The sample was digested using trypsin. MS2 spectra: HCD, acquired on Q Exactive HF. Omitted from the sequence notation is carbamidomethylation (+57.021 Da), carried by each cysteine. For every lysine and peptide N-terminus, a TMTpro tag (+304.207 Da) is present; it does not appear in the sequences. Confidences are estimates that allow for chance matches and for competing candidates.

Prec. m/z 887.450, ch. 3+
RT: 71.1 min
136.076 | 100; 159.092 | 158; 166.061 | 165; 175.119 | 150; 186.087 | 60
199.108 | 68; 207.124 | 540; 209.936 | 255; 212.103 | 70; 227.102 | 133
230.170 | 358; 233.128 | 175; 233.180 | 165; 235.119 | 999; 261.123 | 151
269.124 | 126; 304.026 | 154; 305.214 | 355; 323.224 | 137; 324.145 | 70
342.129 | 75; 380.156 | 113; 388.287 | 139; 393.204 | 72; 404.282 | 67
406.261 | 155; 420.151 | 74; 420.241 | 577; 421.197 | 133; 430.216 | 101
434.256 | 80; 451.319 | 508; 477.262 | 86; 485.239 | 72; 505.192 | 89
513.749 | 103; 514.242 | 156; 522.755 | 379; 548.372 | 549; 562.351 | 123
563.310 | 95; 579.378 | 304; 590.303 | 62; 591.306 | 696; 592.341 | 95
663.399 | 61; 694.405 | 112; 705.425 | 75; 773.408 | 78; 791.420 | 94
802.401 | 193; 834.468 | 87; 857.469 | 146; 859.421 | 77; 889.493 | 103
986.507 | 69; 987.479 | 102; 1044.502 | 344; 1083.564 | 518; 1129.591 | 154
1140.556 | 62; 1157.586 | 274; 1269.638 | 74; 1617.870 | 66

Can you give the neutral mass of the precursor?
2659.328 Da, found by subtracting 1.00728 from the m/z and multiplying the difference by 3.

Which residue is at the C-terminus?
Lysine (K)

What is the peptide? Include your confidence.
NGNPNGEGLPHWPEYDQK
Probability correct: 99%
Could also be: none in contention

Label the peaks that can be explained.
m/z 136.076: imm Y
m/z 159.092: imm W
m/z 269.124: internal-GNP
m/z 305.214: tag ion
m/z 421.197: internal-PHW
m/z 451.319: y1
m/z 505.192: internal-PEYD
m/z 562.351: y2-NH3
m/z 579.378: y2
m/z 694.405: y3
m/z 857.469: y4
m/z 986.507: y5
m/z 987.479: b7
m/z 1044.502: b8
m/z 1083.564: y6
m/z 1129.591: a9
m/z 1140.556: b9-NH3
m/z 1157.586: b9
m/z 1269.638: y7

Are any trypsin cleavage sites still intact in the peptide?
It has none.

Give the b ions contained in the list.
b7, b8 and b9.

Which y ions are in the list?
y1, y2, y3, y4, y5, y6 and y7.